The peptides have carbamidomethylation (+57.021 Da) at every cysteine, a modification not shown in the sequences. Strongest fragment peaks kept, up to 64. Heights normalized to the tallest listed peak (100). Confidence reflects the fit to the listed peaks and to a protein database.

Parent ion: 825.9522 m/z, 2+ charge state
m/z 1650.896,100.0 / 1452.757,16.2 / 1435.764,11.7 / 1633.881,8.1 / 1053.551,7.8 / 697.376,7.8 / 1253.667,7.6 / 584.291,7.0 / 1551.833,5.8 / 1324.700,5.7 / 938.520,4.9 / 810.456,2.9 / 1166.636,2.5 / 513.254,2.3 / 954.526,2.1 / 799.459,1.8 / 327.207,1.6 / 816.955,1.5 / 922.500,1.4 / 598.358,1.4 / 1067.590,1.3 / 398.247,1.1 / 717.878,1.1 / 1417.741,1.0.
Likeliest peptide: VVQASLDQLLANSHR
Match confidence: confident
Modified residues: none
Chemical formula: C70H119N23O23
Cleavages seen: 11 of 14
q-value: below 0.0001
Order not fixed by the main ion series: N12-R15
Fragment annotation: 513.254 = y4; 584.291 = y5; 697.376 = y6; 810.456 = y7; 938.520 = y8; 1053.551 = y9; 1166.636 = y10; 1253.667 = y11; 1324.700 = y12; 1452.757 = y13; 1551.833 = y14; 327.207 = b3; 398.247 = b4; 598.358 = b6; 954.526 = b9; 717.878 = y13-H2O²⁺; 816.955 = precursor-H2O²⁺; 1650.896 = precursor

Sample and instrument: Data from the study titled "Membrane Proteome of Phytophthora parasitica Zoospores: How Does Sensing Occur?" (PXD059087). Species sampled: Phytophthora nicotianae. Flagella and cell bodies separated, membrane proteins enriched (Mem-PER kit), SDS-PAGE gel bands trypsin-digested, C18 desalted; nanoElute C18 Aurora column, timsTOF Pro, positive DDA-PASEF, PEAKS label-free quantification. The sample: material: zoospore flagella membrane fraction; time: zoospore stage; medium: V8 liquid medium, then 2% water agar for 7 days, zoospores released in water; extract: membrane-enriched (Mem-PER), SDS-PAGE gel band in-gel tryptic digest. Proteins were cut into peptides with trypsin. Data acquired on timsTOF Pro.